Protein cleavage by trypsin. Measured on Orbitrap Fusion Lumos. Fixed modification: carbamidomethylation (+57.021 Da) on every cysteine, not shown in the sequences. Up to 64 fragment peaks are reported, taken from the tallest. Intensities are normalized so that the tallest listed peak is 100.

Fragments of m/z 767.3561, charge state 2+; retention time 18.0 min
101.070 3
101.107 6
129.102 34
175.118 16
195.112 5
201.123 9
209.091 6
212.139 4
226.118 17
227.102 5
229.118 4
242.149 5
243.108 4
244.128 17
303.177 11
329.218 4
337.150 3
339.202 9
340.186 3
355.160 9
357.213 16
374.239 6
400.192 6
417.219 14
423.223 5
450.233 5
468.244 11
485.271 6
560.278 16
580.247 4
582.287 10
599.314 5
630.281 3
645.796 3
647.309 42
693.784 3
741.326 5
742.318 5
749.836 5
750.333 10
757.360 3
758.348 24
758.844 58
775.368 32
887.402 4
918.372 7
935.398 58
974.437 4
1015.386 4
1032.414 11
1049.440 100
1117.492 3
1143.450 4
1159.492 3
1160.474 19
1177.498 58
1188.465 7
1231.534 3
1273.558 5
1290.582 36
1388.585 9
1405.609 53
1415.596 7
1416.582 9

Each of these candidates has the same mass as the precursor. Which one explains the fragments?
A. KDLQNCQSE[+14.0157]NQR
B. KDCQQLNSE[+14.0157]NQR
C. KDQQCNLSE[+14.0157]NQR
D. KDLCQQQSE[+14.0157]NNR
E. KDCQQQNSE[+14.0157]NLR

A

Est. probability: 90%
Matched peaks: Imm-Q 101.070; a1 101.107; y1 175.118; internal DL-CO 201.123; b2-H2O 226.118; b2-NH3 227.102; internal DL 229.118; internal LQ 242.149; internal QN 243.108; b2 244.128; y2 303.177; a3 329.218; b3-H2O 339.202; b3-NH3 340.186; b3 357.213; y3-NH3 400.192; y3 417.219; b4-NH3 468.244; b4 485.271; y4 560.278; y9-H2O(2+) 580.247; b5-NH3 582.287; b5 599.314; y5-NH3 630.281; y10(2+) 645.796; y5 647.309; b6-NH3 742.318; y6-H2O 757.360; p-H2O(2+) 758.348; p-NH3(2+) 758.844; y6 775.368; b7 887.402; y7-NH3 918.372; y7 935.398; b8 974.437; y8-NH3 1032.414; y8 1049.440; b9 1117.492; y9-H2O 1159.492; y9-NH3 1160.474; y9 1177.498; b10 1231.534; y10-NH3 1273.558; y10 1290.582; y11-NH3 1388.585; y11 1405.609